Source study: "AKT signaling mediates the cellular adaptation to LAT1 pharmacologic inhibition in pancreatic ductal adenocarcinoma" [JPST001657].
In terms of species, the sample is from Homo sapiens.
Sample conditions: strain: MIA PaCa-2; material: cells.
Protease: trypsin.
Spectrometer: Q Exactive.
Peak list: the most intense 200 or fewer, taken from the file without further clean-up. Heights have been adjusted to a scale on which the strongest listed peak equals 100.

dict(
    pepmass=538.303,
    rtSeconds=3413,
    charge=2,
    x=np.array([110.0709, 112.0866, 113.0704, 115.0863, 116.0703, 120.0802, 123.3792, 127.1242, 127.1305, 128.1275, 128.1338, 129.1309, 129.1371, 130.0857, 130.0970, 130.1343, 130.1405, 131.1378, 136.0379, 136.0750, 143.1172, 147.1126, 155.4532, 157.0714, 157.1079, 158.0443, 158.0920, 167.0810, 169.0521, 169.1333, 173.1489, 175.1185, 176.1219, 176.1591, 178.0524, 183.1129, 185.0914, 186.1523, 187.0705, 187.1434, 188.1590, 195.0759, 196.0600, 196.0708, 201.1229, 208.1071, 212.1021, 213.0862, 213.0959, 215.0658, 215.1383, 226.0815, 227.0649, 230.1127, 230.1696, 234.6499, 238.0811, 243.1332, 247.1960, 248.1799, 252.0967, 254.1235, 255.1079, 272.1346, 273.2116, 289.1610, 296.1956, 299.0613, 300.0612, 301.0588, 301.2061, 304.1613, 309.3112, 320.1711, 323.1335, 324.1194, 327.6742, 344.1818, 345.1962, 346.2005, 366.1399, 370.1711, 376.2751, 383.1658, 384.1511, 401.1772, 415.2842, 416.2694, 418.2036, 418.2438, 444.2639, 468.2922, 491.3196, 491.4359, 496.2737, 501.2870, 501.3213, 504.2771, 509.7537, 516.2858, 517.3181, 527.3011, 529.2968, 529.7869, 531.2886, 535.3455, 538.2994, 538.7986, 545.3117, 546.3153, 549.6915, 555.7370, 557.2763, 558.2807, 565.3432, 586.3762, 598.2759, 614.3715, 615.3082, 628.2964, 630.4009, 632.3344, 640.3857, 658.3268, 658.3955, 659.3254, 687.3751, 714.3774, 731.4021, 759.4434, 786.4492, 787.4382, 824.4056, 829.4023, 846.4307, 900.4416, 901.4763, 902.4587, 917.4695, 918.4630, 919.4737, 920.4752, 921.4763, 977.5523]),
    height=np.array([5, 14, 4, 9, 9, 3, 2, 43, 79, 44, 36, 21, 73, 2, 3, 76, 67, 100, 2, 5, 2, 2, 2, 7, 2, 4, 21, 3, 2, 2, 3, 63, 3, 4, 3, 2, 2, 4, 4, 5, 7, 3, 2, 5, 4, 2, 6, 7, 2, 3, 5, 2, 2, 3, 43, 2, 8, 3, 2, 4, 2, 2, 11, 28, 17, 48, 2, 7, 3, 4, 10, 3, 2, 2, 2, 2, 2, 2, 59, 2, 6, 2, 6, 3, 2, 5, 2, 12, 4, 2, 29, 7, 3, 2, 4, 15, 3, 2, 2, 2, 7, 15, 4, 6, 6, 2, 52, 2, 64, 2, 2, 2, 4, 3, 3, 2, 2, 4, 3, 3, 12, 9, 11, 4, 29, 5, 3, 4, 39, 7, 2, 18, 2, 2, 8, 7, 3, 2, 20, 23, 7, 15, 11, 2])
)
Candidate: [TMT6plex]-DVTLENR
Certainty: secure, 99%
Formula: C42[13C]4H79N12[15N]O16 | Intensity explained: 74% | Cleavages seen: 6 of 6 | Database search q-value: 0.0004 | From protein: Serine--tRNA ligase, cytoplasmic (SARS1, P49591) | Stretches of unproven order: none
Assignments:
175.12 y1
289.16 y2
418.20 y3
531.29 y4
632.33 y5
731.40 y6
345.20 b1
444.26 b2
545.31 b3
658.40 b4
787.44 b5
901.48 b6
157.11 y1-H2O
158.09 y1-NH3
272.13 y2-NH3
401.18 y3-NH3
615.31 y5-NH3
714.38 y6-NH3
527.30 b3-H2O
640.39 b4-H2O
416.27 a2
517.32 a3
630.40 a4
759.44 a5
529.30 precursor-H2O^2
529.79 precursor-NH3^2
538.30 precursor^2
183.11 internal VT-H2O
187.14 internal TL-CO
201.12 internal VT
215.14 internal TL
243.13 internal LE
344.18 internal TLE
112.09 imm. R-NH3
230.17 cleaved tag
127.12 reporter ion
127.13 reporter ion
128.13 reporter ion
128.13 reporter ion
129.13 reporter ion
129.14 reporter ion
130.13 reporter ion
130.14 reporter ion
131.14 reporter ion
176.12 y1 13C
346.20 b1 13C
538.80 precursor^2 13C
546.32 b3 13C